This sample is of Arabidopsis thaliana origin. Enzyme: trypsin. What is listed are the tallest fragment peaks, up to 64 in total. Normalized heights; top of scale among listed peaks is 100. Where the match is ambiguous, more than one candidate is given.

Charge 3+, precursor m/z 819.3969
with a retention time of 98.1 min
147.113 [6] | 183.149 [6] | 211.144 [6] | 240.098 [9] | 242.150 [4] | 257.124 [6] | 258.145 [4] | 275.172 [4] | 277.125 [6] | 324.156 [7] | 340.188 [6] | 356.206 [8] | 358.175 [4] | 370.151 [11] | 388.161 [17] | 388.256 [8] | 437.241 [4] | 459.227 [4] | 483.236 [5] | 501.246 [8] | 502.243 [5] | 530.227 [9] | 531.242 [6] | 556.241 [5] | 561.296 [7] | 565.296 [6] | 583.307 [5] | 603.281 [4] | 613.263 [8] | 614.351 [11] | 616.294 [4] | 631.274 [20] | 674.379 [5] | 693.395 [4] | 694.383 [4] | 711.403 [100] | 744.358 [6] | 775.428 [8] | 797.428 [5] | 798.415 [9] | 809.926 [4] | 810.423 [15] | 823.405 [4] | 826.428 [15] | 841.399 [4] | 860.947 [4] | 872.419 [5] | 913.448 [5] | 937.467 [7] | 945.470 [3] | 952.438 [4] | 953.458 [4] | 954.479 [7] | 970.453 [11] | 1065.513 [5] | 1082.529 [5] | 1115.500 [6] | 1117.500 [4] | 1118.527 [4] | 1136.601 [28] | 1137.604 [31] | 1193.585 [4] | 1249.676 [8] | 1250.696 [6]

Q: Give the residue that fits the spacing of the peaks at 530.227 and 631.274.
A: Here the gap is 101.047, a match for threonine (T) with its residue mass of 101.048.

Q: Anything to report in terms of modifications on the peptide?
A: Yes, the peptide bears deamidation on N1.

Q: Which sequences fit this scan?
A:
- N(deam)GPPYTPLEFEQQQDPPELQK - 0.85
- something else - 0.15

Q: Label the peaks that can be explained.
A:
  147.113 y1
  275.172 y2
  388.256 y3
  614.351 y5
  711.403 y6
  356.206 y6^2
  826.428 y7
  954.479 y8
  913.448 y15^2
  530.227 b5
  631.274 b6
  841.399 b8
  970.453 b9
  258.145 y2-NH3
  693.395 y6-H2O
  694.383 y6-NH3
  937.467 y8-NH3
  1065.513 y9-NH3
  1193.585 y10-NH3
  613.263 b6-H2O
  823.405 b8-H2O
  952.438 b9-H2O
  603.281 a6
  183.149 int PL-CO
  211.144 int PL
  242.150 int LQ
  257.124 int QQ
  324.156 int PPE
  340.188 int PLE
  358.175 int PPY
  437.241 int PPEL
  459.227 int PPYT
  565.296 int PPELQ
  616.294 int PLEFE
  744.358 int PLEFEQ